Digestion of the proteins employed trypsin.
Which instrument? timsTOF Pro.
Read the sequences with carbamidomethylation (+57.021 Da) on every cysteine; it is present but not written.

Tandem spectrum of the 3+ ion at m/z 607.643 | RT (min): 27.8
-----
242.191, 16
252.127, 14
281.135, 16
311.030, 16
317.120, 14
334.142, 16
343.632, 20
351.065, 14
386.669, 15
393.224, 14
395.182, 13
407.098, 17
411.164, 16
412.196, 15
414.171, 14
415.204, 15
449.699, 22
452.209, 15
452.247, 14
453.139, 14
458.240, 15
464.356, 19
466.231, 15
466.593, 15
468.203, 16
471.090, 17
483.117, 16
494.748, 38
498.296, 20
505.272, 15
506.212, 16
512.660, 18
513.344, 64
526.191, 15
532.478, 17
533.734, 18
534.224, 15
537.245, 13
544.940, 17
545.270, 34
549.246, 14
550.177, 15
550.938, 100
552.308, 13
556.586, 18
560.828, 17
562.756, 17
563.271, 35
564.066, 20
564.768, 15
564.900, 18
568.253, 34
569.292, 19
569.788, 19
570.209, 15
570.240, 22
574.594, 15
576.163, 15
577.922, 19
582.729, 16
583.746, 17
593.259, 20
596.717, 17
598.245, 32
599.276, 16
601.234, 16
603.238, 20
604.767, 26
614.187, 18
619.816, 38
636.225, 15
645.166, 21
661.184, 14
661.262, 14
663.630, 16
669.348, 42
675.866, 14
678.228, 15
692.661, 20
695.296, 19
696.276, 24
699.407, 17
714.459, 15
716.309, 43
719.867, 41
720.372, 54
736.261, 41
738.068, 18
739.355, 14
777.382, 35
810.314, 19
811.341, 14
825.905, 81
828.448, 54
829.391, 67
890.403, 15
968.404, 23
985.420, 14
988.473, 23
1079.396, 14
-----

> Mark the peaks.
513.344 = y4, 699.407 = y6 +GE, 828.448 = y7 +E, 988.473 = y8 +C, 494.748 = y8++, 563.271 = y9++ +H, 619.816 = y10++ +I, 669.348 = y11++ +V, 719.867 = y12++ +T, 777.382 = y13++ +D, 825.905 = y14++ +P, 550.938 = y14+++, 466.231 = b5-H2O, 720.372 = y12++ iso1

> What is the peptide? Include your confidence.
VAPDTVIHCEGEPIKR, probability 99%